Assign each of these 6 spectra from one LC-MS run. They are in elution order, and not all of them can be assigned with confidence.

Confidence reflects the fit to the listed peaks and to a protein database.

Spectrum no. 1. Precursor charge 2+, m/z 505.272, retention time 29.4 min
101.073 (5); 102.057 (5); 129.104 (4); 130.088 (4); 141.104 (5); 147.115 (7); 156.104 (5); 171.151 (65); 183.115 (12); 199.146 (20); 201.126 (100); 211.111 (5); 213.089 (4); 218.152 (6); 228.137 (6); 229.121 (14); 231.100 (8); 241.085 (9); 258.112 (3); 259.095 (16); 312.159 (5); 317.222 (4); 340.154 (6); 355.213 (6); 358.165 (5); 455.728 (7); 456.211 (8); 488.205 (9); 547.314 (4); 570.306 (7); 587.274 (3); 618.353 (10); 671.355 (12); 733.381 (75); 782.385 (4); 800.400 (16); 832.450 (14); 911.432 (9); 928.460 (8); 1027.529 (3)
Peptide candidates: no reliable match

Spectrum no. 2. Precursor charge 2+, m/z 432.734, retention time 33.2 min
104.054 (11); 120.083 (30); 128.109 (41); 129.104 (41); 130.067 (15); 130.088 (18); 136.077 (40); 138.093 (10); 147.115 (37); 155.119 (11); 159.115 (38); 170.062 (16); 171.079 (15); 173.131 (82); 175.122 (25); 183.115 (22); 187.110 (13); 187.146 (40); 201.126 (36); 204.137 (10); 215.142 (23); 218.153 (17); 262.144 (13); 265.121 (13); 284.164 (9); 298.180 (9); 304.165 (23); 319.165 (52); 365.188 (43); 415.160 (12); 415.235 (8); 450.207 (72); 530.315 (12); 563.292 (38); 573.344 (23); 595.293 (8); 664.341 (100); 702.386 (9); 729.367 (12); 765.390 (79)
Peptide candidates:
1. VTTLMGDK (firm)
PTMs: none
Bonds covered: 7 of 7
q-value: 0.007
Labelled peaks:
104.054 (11) = imm M; 120.083 (30) = ?; 128.109 (41) = ?; 129.104 (41) = y1-H2O; 130.067 (15) = ?; 130.088 (18) = y1-NH3; 136.077 (40) = ?; 138.093 (10) = ?; 147.115 (37) = y1; 155.119 (11) = ?; 159.115 (38) = ?; 170.062 (16) = ?; 171.079 (15) = ?; 173.131 (82) = a2; 175.122 (25) = ?; 183.115 (22) = b2-H2O; 187.110 (13) = ?; 187.146 (40) = internal-TL-CO; 201.126 (36) = b2; 204.137 (10) = ?; 215.142 (23) = internal-TL; 218.153 (17) = ?; 262.144 (13) = y2; 265.121 (13) = ?; 284.164 (9) = b3-H2O; 298.180 (9) = ?; 304.165 (23) = ?; 319.165 (52) = y3; 365.188 (43) = ?; 415.160 (12) = ?; 415.235 (8) = ?; 450.207 (72) = y4; 530.315 (12) = ?; 563.292 (38) = y5; 573.344 (23) = ?; 595.293 (8) = ?; 664.341 (100) = y6; 702.386 (9) = ?; 729.367 (12) = ?; 765.390 (79) = y7

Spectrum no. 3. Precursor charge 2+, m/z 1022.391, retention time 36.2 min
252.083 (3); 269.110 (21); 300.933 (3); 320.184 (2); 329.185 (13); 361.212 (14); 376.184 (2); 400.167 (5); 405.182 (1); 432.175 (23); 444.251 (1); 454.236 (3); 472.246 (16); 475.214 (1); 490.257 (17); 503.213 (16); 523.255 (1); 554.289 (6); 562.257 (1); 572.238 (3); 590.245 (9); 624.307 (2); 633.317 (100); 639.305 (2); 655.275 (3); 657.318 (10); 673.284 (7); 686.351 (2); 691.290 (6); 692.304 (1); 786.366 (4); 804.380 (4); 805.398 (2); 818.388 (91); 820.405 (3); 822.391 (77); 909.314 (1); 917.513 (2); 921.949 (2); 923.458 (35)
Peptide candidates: unidentified

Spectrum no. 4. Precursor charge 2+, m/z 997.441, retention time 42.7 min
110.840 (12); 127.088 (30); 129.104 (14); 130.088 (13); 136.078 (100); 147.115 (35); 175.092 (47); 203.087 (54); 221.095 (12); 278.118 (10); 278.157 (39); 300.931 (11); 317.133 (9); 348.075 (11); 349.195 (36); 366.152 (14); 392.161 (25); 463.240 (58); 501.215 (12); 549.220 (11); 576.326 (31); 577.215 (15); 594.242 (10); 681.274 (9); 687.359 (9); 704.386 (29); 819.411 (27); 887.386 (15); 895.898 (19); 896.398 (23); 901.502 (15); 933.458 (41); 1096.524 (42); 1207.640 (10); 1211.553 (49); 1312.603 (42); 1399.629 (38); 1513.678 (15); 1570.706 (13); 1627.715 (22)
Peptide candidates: no peptide assigned

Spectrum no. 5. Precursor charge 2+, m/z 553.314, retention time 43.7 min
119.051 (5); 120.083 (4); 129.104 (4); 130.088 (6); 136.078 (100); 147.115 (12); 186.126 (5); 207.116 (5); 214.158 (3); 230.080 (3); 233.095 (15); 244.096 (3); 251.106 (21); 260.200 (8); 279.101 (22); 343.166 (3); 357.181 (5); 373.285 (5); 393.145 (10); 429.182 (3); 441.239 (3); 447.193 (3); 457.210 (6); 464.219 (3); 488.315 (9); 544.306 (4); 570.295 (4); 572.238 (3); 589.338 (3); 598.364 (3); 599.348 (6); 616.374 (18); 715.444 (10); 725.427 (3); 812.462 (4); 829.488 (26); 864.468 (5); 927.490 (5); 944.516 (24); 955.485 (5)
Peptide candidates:
1. QIFQTIAER (speculative)
Labelled peaks:
119.051 (5) = ?; 120.083 (4) = imm F; 129.104 (4) = ?; 130.088 (6) = ?; 136.078 (100) = ?; 147.115 (12) = ?; 186.126 (5) = ?; 207.116 (5) = ?; 214.158 (3) = a2; 230.080 (3) = ?; 233.095 (15) = ?; 244.096 (3) = ?; 251.106 (21) = ?; 260.200 (8) = ?; 279.101 (22) = ?; 343.166 (3) = ?; 357.181 (5) = y3-H2O; 373.285 (5) = ?; 393.145 (10) = ?; 429.182 (3) = ?; 441.239 (3) = ?; 447.193 (3) = ?; 457.210 (6) = ?; 464.219 (3) = ?; 488.315 (9) = ?; 544.306 (4) = prec-H2O^2; 570.295 (4) = ?; 572.238 (3) = ?; 589.338 (3) = y5; 598.364 (3) = ?; 599.348 (6) = ?; 616.374 (18) = ?; 715.444 (10) = ?; 725.427 (3) = ?; 812.462 (4) = ?; 829.488 (26) = ?; 864.468 (5) = y7; 927.490 (5) = ?; 944.516 (24) = ?; 955.485 (5) = ?

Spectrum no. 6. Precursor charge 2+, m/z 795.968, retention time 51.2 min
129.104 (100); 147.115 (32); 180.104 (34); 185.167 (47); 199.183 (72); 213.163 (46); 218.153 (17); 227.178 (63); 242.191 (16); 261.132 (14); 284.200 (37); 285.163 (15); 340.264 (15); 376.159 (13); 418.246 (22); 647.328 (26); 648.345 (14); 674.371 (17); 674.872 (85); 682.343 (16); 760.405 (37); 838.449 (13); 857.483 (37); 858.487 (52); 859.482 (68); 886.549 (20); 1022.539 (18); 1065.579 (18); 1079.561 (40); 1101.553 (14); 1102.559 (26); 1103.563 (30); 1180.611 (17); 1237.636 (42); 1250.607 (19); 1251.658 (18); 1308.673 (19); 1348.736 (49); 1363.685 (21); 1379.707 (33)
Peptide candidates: unknown

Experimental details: The sample: material: bacterial cells; medium: meat simulation medium; time: exponential growth phase. Protein cleavage by trypsin. MS2 spectra: HCD, acquired on Q Exactive HF-X.